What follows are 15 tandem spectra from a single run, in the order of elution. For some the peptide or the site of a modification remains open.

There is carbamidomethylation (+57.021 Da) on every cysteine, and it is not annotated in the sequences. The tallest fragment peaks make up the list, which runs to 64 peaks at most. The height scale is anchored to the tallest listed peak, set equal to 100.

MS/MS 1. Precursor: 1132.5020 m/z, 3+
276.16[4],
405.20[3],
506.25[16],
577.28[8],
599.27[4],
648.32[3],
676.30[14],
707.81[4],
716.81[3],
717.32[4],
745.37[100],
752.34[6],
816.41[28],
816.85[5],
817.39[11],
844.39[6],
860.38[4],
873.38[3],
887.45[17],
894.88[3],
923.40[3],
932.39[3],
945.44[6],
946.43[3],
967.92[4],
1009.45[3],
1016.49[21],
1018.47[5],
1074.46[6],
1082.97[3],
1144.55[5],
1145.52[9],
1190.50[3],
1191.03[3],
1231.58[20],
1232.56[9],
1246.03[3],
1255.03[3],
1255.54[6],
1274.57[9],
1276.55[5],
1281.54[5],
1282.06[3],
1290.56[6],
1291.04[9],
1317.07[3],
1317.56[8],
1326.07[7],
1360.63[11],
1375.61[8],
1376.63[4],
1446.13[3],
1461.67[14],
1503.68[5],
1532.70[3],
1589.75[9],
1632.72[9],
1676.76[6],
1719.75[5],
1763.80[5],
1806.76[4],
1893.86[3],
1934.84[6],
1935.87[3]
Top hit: KAAEM[Oxidation]EPATAEETGAESSGATESQEAAPAATEEK
Probability: 55%
Lower-ranked matches: KSAEMEPATAEETGAESSGATESQEAAPAATEEK (prob. 15%)
Measured neutral mass: 3394.484 Da
Fragment assignments, taking the likeliest candidate: 276.16 (y2), 405.20 (y3), 506.25 (y4), 577.28 (y5), 599.27 (int(PATAEE)), 648.32 (y6), 676.30 (b6), 707.81 (b14-H2O 2+), 716.81 (b14 2+), 745.37 (y7), 752.34 (b15 2+), 816.41 (y8), 816.85 (b16 2+), 844.39 (b8), 860.38 (b17 2+), 873.38 (y18-H2O 2+), 887.45 (y9), 894.88 (b18-H2O 2+), 923.40 (b19-H2O 2+), 932.39 (b19 2+), 945.44 (b9), 967.92 (b20 2+), 1009.45 (b21-H2O 2+), 1016.49 (b10), 1074.46 (b22-NH3 2+), 1082.97 (b22 2+), 1144.55 (y11), 1145.52 (b11), 1190.50 (b24 2+), 1231.58 (y12), 1246.03 (b25-H2O 2+), 1255.03 (b25 2+), 1274.57 (b12), 1276.55 (y26 2+), 1281.54 (b26-H2O 2+), 1282.06 (b26-NH3 2+), 1290.56 (b26 2+), 1317.07 (b27-H2O 2+), 1317.56 (b27-NH3 2+), 1326.07 (b27 2+), 1360.63 (y13), 1375.61 (b13), 1461.67 (y14), 1503.68 (b15), 1532.70 (y15), 1589.75 (y16), 1632.72 (b16), 1676.76 (y17), 1719.75 (b17), 1763.80 (y18), 1806.76 (b18), 1934.84 (b20)

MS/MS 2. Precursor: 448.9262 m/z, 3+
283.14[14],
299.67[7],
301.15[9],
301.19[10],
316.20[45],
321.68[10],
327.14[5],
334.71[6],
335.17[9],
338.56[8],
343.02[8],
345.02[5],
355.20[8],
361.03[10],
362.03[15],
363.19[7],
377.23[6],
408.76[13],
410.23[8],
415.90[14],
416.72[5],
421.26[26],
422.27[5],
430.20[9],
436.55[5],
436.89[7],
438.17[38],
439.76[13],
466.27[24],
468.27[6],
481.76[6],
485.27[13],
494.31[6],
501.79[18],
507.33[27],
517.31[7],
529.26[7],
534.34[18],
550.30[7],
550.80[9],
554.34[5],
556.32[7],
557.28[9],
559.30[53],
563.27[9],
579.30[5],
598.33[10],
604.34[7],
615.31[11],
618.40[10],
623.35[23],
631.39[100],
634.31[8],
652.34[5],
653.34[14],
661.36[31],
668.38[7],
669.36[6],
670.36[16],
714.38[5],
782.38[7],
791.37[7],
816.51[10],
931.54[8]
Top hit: VKDAN[Deamidated]GKPLVFR
Probability: 99%
Intensity explained: 47%
From protein: DUF4123 domain-containing protein (MXAN_4169, Q1D4S9)
Measured neutral mass: 1343.757 Da
Fragment assignments: 301.15 (int(N[Deamidated]GK)), 316.20 (y5 2+), 408.76 (y7 2+), 415.90 (y11 3+), 421.26 (y3), 466.27 (y8 2+), 501.79 (y9 2+), 517.31 (y4-NH3), 529.26 (b5), 534.34 (y4), 550.30 (y10-H2O 2+), 550.80 (y10-NH3 2+), 559.30 (y10 2+), 623.35 (y11 2+), 631.39 (y5), 714.38 (b7), 816.51 (y7), 931.54 (y8)

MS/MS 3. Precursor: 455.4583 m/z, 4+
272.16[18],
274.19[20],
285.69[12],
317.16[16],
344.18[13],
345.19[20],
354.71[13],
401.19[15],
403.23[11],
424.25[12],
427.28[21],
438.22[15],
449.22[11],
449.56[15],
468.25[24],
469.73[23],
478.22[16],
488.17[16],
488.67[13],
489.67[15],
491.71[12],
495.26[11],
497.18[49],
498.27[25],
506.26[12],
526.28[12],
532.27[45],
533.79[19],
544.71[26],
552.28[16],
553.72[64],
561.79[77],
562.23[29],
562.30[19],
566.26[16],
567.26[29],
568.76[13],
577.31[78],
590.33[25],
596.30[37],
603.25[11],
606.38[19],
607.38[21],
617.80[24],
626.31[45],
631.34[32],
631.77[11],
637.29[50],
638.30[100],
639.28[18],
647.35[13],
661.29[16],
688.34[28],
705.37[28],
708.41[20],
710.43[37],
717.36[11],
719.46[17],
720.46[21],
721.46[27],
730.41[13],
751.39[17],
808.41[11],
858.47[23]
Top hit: ELKDAGVLSDEEYNAK + a calcium ion in place of two protons (+37.947 Da) (site open)
Probability: 40%
Measured neutral mass: 1817.804 Da
Fragment assignments: 468.25 (b4-H2O), 478.22 (y4-NH3), 488.17 (y8-H2O 2+), 488.67 (y8-NH3 2+), 495.26 (y4), 497.18 (y8 2+), 544.71 (y9-H2O 2+), 553.72 (y9 2+), 596.30 (b6-H2O), 603.25 (y10 2+), 631.77 (y11 2+)

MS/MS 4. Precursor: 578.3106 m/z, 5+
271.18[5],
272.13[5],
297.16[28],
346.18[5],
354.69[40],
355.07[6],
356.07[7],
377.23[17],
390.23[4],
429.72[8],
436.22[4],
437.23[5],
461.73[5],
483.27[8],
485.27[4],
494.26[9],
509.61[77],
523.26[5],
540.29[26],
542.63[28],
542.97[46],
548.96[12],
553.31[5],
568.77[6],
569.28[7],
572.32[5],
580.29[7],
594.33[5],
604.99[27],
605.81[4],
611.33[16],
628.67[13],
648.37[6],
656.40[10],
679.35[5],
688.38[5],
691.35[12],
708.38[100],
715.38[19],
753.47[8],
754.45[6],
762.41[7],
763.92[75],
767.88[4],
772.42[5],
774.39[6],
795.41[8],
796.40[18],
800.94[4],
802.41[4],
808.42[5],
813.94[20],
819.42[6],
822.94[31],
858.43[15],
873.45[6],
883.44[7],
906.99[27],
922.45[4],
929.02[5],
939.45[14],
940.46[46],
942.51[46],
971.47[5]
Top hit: VHKDDVLGQLNRPATPAAPAQPAGPRPN
Probability: 90%
Intensity explained: 52%
From protein: Dihydrolipoyllysine-residue succinyltransferase component of 2-oxoglutarate dehydrogenase complex (sucB, Q1CZK2)
Measured neutral mass: 2886.517 Da
Fragment assignments: 297.16 (int(PAQ)), 346.18 (y7-NH3 2+), 354.69 (y7 2+), 483.27 (y4), 494.26 (y10-NH3 2+), 523.26 (y5-NH3), 540.29 (y5), 548.96 (b15 3+), 553.31 (b10 2+), 604.99 (b17 3+), 611.33 (y6), 628.67 (b18 3+), 691.35 (y7-NH3), 708.38 (y7), 763.92 (b14-NH3 2+), 772.42 (b14 2+), 813.94 (b15-H2O 2+), 819.42 (y8-NH3), 822.94 (b15 2+), 906.99 (b17 2+), 942.51 (b18 2+)

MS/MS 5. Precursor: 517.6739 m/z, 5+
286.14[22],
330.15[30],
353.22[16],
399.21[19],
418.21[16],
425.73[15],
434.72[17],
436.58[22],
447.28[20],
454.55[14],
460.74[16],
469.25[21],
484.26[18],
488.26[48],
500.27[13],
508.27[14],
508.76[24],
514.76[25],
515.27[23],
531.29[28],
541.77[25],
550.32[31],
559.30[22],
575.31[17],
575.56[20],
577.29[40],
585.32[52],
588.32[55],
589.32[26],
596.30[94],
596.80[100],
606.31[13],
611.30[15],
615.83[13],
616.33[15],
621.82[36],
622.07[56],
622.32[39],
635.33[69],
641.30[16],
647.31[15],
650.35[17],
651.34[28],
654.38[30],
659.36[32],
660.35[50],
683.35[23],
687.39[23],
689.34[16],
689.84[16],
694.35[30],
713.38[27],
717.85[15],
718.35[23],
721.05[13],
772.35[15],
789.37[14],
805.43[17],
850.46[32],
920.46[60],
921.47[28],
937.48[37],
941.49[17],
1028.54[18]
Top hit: VGEHIAQRPELSLADVAHAANTQR as its M+1 isotope
Probability: 99%
Intensity explained: 21%
From protein: Polyketide synthase (MXAN_4527, Q1D3S8)
Measured neutral mass: 2583.333 Da (M+1 peak)
Fragment assignments: 286.14 (b3), 399.21 (y7 2+), 434.72 (y8 2+), 484.26 (y9 2+), 541.77 (y10 2+), 559.30 (b10 2+), 577.29 (y11 2+), 589.32 (b6-H2O), 615.83 (b11 2+), 616.33 (b11 2+ iso1), 650.35 (b12-H2O 2+), 659.36 (b12 2+), 660.35 (y6), 683.35 (y19 3+), 718.35 (b7-NH3), 721.05 (y20 3+)

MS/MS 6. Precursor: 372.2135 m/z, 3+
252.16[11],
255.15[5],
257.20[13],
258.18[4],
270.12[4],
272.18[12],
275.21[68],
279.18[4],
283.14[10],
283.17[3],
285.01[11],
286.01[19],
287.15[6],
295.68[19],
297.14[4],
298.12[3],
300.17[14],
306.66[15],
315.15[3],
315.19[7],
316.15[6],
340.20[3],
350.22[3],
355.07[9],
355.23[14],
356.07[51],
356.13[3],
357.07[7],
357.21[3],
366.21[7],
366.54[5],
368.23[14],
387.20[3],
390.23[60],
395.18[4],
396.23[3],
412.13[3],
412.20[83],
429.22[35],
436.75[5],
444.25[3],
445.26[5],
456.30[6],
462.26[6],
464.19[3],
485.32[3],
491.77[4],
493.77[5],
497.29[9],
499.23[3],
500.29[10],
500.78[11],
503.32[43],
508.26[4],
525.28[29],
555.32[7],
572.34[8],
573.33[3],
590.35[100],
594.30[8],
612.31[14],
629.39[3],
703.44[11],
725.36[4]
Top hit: PQWISLDKK
Probability: 99%
Intensity explained: 67%
From protein: Small ribosomal subunit protein uS4A (rpsD1, Q1D749)
Measured neutral mass: 1113.619 Da
Fragment assignments: 252.16 (y4 2+), 257.20 (y2-H2O), 258.18 (y2-NH3), 272.18 (int(WI-CO)), 275.21 (y2), 295.68 (y5 2+), 300.17 (int(WI)), 316.15 (int(SLD)), 357.21 (int(LDK)), 366.21 (prec-H2O 3+), 366.54 (prec-NH3 3+), 387.20 (int(WIS)), 390.23 (y3), 412.20 (b3), 436.75 (y7-NH3 2+), 444.25 (int(SLDK)), 445.26 (y7 2+), 497.29 (a4), 500.29 (y8-H2O 2+), 500.78 (y8-NH3 2+), 503.32 (y4), 508.26 (b4-NH3), 525.28 (b4), 572.34 (y5-H2O), 573.33 (y5-NH3), 590.35 (y5), 594.30 (b5-H2O), 612.31 (b5), 703.44 (y6)

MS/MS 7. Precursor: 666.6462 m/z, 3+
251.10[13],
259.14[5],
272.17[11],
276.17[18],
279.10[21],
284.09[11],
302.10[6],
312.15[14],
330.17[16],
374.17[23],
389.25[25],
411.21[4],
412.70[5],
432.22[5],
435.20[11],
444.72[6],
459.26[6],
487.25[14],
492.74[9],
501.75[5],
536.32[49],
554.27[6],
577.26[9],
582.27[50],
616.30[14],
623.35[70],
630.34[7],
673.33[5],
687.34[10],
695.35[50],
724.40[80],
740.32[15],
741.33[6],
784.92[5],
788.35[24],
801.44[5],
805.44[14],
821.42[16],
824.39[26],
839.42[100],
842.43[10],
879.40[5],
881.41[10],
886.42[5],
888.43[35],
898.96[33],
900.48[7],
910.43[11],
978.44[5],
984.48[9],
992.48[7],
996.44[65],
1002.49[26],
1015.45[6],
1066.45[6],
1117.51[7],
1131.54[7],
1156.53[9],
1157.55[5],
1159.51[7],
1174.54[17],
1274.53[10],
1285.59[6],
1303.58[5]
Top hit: AHPEFIEGDYDTSFLTR
Probability: 99%
Intensity explained: 71%
From protein: Propionyl-CoA carboxylase, alpha subunit (pccA, Q1DDA2)
Measured neutral mass: 1996.917 Da
Fragment assignments: 251.10 (int(DY-CO)), 259.14 (y2-NH3), 276.17 (y2), 279.10 (int(DY)), 374.17 (int(PEF)), 389.25 (y3), 411.21 (y7-H2O 2+), 412.70 (b7 2+), 435.20 (b4), 487.25 (int(PEFI)), 492.74 (y8-H2O 2+), 501.75 (y8 2+), 536.32 (y4), 554.27 (a5), 582.27 (b5), 616.30 (int(PEFIE)), 623.35 (y5), 695.35 (b6), 724.40 (y6), 821.42 (y7-H2O), 824.39 (b7), 839.42 (y7), 881.41 (b8), 886.42 (y15-H2O 2+), 984.48 (y8-H2O), 996.44 (b9), 1002.49 (y8), 1117.51 (y9), 1156.53 (y10-H2O), 1159.51 (b10), 1174.54 (y10), 1274.53 (b11), 1303.58 (y11)

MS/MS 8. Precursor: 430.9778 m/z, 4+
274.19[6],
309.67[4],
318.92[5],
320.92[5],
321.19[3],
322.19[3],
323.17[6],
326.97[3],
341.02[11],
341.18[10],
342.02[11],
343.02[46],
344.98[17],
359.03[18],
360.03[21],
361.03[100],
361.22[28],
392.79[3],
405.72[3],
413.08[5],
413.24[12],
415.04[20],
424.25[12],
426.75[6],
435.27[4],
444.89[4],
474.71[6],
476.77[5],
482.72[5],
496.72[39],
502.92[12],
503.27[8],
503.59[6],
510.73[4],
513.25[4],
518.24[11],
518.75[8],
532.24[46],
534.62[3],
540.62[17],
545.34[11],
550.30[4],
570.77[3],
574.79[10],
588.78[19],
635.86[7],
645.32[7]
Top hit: TLRPLDEEAILASVR + a calcium ion in place of two protons (+37.947 Da) (site open)
Probability: 90%
From protein: Pyruvate dehydrogenase complex, E1 component, pyruvate dehydrogenase, beta subunit (pdhB, Q1D8Y7)
Measured neutral mass: 1719.882 Da
Fragment assignments: 274.19 (y2), 361.22 (y3), 405.72 (y14 4+), 496.72 (b8 2+), 502.92 (y13 3+), 513.25 (y9 2+), 532.24 (b9 2+), 540.62 (y14 3+), 545.34 (y5), 570.77 (y10 2+), 588.78 (b10 2+), 645.32 (b11 2+)

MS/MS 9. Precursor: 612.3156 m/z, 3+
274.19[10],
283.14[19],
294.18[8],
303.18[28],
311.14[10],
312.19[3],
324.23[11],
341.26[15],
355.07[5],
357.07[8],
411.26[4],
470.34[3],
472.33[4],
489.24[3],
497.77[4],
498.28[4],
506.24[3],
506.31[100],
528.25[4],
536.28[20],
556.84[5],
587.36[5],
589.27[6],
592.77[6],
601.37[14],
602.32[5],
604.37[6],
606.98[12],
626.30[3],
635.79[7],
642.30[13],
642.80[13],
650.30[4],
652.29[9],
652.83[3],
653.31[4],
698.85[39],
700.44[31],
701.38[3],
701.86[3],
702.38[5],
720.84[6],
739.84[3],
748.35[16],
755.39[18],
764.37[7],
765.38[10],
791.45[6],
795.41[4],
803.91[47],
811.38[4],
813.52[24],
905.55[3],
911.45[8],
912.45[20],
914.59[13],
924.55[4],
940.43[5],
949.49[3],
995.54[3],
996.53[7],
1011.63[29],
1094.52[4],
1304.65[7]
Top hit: VEPLLVEPYALGNDQR with a sodium ion in place of a proton (+21.982 Da); the site is not settled
Probability: 40%
Measured neutral mass: 1833.925 Da
Fragment assignments: 303.18 (y2), 324.23 (int(PLL)), 528.25 (y9 2+), 536.28 (y14 3+), 592.77 (y10 2+), 642.30 (y11 2+), 642.80 (y11 2+ iso1), 698.85 (y12 2+), 755.39 (y13 2+), 803.91 (y14 2+), 940.43 (y8-H2O)

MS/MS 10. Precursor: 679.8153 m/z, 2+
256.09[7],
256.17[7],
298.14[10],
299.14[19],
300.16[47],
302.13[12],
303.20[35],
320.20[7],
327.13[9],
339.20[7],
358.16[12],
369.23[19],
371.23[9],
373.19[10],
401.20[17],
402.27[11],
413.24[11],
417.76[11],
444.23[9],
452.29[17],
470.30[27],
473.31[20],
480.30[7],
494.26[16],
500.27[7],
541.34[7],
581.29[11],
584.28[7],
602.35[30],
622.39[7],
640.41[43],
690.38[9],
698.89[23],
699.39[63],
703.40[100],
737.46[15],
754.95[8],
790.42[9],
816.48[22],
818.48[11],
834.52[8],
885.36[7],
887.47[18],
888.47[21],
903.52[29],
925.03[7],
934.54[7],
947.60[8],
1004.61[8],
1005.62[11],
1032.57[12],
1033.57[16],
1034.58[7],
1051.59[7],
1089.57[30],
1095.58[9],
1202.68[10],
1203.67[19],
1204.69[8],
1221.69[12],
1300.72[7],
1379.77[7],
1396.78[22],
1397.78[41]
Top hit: YYEGVCLVDQL
Probability: 45%
Measured neutral mass: 1357.616 Da
Fragment assignments: 299.14 (a2), 327.13 (b2), 358.16 (y3-NH3)

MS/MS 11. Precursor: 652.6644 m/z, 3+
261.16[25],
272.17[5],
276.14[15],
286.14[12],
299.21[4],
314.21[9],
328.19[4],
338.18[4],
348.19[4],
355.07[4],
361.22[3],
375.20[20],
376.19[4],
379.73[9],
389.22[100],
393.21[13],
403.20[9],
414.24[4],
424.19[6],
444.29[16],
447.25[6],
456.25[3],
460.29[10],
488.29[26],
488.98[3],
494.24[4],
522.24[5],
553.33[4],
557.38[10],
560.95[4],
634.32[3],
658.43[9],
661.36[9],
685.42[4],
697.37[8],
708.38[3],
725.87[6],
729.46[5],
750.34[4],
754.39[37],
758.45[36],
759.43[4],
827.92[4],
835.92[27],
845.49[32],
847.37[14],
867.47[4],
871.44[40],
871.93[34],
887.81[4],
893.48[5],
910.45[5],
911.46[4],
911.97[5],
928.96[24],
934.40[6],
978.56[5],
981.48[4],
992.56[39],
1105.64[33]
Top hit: VDAYGEVDELNATLGLVR, carrying a sodium ion in place of a proton (+21.982 Da) at an undetermined site
Probability: 45%
Lower-ranked matches: VDAYGEVDELNATIGLVR and a sodium ion in place of a proton (+21.982 Da), position not fixed by the fragments (prob. 45%)
Measured neutral mass: 1954.971 Da
Fragment assignments, taking the likeliest candidate: 286.14 (b3), 444.29 (y4), 557.38 (y5), 658.43 (y6), 661.36 (y12 2+), 725.87 (y13 2+), 729.46 (y7), 754.39 (y14 2+), 835.92 (y15 2+), 871.44 (y16 2+), 928.96 (y17 2+)

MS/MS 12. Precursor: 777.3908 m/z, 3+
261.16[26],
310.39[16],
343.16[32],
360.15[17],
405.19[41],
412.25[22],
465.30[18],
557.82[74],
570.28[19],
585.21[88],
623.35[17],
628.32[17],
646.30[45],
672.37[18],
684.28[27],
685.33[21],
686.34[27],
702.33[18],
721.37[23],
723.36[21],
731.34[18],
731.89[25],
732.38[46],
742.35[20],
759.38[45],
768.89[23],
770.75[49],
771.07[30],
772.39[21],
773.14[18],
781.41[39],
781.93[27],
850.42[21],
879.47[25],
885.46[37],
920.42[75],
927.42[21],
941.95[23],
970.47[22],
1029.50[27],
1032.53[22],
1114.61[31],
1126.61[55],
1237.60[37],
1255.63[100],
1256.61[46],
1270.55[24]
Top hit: ENVQVDVSRVEPQEDDVFLL
Probability: 90%
Intensity explained: 26%
From protein: Protein phosphatase 1 (pph1, Q1DAQ0)
Measured neutral mass: 2329.151 Da
Fragment assignments: 343.16 (b3), 570.28 (b5), 628.32 (b11 2+), 685.33 (b6), 721.37 (y6), 850.42 (y7), 920.42 (b16 2+), 1126.61 (b10), 1237.60 (b11-H2O), 1255.63 (b11)

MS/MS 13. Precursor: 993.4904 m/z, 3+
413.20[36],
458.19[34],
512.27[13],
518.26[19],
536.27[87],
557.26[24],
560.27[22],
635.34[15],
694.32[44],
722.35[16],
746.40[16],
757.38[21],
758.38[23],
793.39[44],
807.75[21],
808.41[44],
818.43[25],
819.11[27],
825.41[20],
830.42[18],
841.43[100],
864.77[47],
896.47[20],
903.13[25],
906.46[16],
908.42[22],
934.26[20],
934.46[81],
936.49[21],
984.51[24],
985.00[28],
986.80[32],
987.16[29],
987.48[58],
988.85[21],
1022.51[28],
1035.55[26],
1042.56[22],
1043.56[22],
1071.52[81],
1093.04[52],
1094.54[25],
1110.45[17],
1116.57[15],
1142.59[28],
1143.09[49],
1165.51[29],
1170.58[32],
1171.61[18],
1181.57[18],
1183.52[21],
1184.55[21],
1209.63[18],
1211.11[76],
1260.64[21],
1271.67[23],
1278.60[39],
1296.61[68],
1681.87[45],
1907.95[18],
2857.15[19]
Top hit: AAEDAVHVDSSTIPLSDVVHGMESEILR as its M+1 isotope
Probability: 90%
Intensity explained: 62%
From protein: Cytidylate kinase (cmk, Q1D557)
Measured neutral mass: 2977.449 Da (M+1 peak)
Fragment assignments: 413.20 (int(PLSD)), 458.19 (b5), 512.27 (int(PLSDV)), 536.27 (y9 2+), 557.26 (b6), 635.34 (y11 2+), 694.32 (b7), 746.40 (y6), 793.39 (b8), 841.43 (y15 2+), 908.42 (b9), 934.46 (y8), 987.16 (prec-H2O 3+), 987.48 (prec-NH3 3+), 1022.51 (b20 2+), 1035.55 (y19 2+), 1071.52 (y9), 1093.04 (y20 2+), 1142.59 (y21 2+), 1143.09 (y21 2+ iso1), 1165.51 (b12-H2O), 1170.58 (y10), 1183.52 (b12), 1211.11 (y22 2+), 1260.64 (y23 2+), 1278.60 (b13-H2O), 1296.61 (b13), 1681.87 (y15)

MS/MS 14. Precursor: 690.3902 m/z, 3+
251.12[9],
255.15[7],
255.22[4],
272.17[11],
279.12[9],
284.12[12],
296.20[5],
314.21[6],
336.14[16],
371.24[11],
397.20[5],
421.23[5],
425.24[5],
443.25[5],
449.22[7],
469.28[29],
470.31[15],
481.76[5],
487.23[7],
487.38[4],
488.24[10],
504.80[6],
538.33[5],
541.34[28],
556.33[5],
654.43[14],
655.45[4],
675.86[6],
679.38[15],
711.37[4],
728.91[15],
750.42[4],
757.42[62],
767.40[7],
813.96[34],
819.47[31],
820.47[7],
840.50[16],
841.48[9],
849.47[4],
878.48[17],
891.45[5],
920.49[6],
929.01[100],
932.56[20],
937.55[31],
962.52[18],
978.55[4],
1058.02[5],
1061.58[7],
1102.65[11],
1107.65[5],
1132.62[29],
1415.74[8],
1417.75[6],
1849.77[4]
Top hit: LVTELGVLDVAPGEIAVVPR with a sodium ion in place of a proton (+21.982 Da) (unlocalised)
Probability: 90%
From protein: Homogentisate 1,2-dioxygenase (hmgA, Q1D8L9)
Measured neutral mass: 2068.149 Da
Fragment assignments: 255.15 (y2-NH3), 272.17 (y2), 284.12 (int(PGE)), 296.20 (b3-H2O), 314.21 (b3), 371.24 (y3), 397.20 (int(PGEI)), 425.24 (b4-H2O), 443.25 (b4), 469.28 (y9 2+), 470.31 (y4), 504.80 (y10 2+), 538.33 (b5-H2O), 541.34 (y5), 556.33 (b5), 654.43 (y6), 679.38 (y13 2+), 728.91 (y14 2+), 757.42 (y15 2+), 813.96 (y16 2+), 840.50 (y8), 878.48 (y17 2+), 920.49 (y18-NH3 2+), 929.01 (y18 2+), 937.55 (y9), 962.52 (b9), 978.55 (y19 2+), 1061.58 (b10), 1107.65 (y11), 1132.62 (b11), 1415.74 (b14)

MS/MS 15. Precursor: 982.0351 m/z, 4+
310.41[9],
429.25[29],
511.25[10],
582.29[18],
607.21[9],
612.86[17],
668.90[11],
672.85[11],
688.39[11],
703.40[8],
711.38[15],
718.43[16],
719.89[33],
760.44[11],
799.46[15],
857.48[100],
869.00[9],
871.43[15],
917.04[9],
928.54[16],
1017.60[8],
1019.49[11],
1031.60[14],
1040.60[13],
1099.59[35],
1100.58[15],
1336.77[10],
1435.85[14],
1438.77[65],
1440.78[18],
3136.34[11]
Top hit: VLTATEALKPQALVVDSIQTMYLPELGNAPGSITQVR as its M+1 isotope
Probability: 90%
Intensity explained: 73%
From protein: DNA repair protein RadA (radA, Q1DCW0)
Measured neutral mass: 3924.111 Da (M+1 peak)
Fragment assignments: 429.25 (y8 2+), 511.25 (int(PELGN)), 582.29 (int(PELGNA)), 668.90 (b13 2+), 703.40 (y6), 711.38 (y14-NH3 2+), 718.43 (b14 2+), 719.89 (y14 2+), 760.44 (y7), 799.46 (b8), 857.48 (y8), 869.00 (b17 2+), 917.04 (b18-NH3 2+), 928.54 (y9), 1099.59 (y11), 1336.77 (b13), 1435.85 (b14), 1438.77 (y14)

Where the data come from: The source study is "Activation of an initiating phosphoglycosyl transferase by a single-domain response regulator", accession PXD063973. Sampled organism(s): Myxococcus xanthus DK 1622. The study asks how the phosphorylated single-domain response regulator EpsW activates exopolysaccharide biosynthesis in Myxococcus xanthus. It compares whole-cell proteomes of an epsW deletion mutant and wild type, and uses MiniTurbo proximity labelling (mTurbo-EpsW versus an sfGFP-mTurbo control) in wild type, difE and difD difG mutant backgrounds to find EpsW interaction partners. Recorded for this sample: strain: DK1622 background; material: cells. The protease used was trypsin. Recorded with HCD fragmentation (instrument: Orbitrap Exploris 480).